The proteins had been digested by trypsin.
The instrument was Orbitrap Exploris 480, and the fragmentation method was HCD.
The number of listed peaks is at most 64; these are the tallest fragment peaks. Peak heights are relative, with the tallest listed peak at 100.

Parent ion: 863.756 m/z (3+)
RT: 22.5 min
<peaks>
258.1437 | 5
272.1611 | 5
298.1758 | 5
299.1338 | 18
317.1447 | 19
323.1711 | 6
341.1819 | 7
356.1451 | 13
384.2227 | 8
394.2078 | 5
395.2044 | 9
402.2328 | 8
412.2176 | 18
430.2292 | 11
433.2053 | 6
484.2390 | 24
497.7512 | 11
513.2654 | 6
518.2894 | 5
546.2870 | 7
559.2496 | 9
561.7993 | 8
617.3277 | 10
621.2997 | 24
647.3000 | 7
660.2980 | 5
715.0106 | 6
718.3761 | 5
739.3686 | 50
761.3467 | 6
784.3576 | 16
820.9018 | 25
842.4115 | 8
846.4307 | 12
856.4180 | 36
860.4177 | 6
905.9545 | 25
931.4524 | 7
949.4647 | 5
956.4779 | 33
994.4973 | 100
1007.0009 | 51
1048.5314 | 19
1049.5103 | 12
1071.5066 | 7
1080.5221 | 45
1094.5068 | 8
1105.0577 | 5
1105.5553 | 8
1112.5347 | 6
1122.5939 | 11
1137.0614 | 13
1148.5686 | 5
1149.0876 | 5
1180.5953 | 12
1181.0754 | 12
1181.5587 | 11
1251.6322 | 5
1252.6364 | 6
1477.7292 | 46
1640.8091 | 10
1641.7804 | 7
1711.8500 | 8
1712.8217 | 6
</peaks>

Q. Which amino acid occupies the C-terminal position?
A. Arginine, written R.

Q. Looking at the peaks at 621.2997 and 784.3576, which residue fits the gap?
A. The gap is 163.0579, which matches tyrosine (Y), residue mass 163.0633.

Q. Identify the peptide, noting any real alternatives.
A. TGASLM[+15.9949]TTVAYPEEKPIYPEGYR
Assignment confidence: confident, 99%

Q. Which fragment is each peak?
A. y8 (994.50), y17(2+) (1007.00), y12(2+) (739.37), y12 (1477.73), y18(2+) (1080.52), y14(2+) (856.42), y16(2+) (956.48), y13(2+) (820.90), y15(2+) (905.95), internal-PEEK (484.24), y5 (621.30), b4 (317.14), b11-CH4SO (1048.53), b4-H2O (299.13), b5-H2O (412.22), y6 (784.36), y19(2+) (1137.06), internal-PEE (356.15), b5 (430.23), y8(2+) (497.75), y9 (1122.59), y13 (1640.81), b6-H2O (559.25), y3 (395.20), a5 (402.23), y9(2+) (561.80), y9-NH3 (1105.56), b11-H2O (1094.51), y14 (1711.85), y18-H2O(2+) (1071.51), b10-H2O (931.45), b8-H2O (761.35), b6-CH4SO (513.27), b9-H2O (860.42), y10 13C (1252.64), b11 (1112.53), internal-ASL (272.16), y10 (1251.63), internal-EK (258.14), y19-CH4SO(2+) (1105.06), b7-H2O (660.30), b10 (949.46)

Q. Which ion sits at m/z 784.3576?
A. The identity of the m/z 784.3576 peak is y6: the last 6 residues (YPEGYR), charge 1+.

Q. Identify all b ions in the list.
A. b4, b5, b10 and b11.

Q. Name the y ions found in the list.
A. y3, y5, y6, y8, y9, y10, y12, y13, y14, y15, y16, y17, y18 and y19.

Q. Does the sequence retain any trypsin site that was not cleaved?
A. None.